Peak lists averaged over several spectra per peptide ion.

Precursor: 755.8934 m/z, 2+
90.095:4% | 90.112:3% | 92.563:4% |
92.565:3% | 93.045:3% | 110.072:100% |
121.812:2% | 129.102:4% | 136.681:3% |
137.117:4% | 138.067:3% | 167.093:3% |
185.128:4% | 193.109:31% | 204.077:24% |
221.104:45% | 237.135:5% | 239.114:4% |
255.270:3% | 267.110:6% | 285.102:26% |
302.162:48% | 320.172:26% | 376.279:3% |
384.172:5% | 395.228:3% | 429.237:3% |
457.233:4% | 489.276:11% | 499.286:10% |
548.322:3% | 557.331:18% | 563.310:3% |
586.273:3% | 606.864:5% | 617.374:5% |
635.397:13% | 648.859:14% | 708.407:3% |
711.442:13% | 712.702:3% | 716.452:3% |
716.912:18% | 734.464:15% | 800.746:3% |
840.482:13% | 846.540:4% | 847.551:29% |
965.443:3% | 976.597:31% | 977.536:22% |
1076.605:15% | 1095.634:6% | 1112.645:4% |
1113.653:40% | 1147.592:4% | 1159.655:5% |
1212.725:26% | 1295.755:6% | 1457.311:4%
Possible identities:
#1 HM(+15.99)VHELVSNLR(+15.99)K(+15.99)	weak, 60%
Annotation: 110.072 (imm H) | 221.104 (b2-CH4SO) | 285.102 (b2) | 320.172 (b3-CH4SO) | 384.172 (b3) | 457.233 (b4-CH4SO) | 586.273 (b5-CH4SO)

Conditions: Sample from Escherichia coli. Method used for fragmentation: HCD.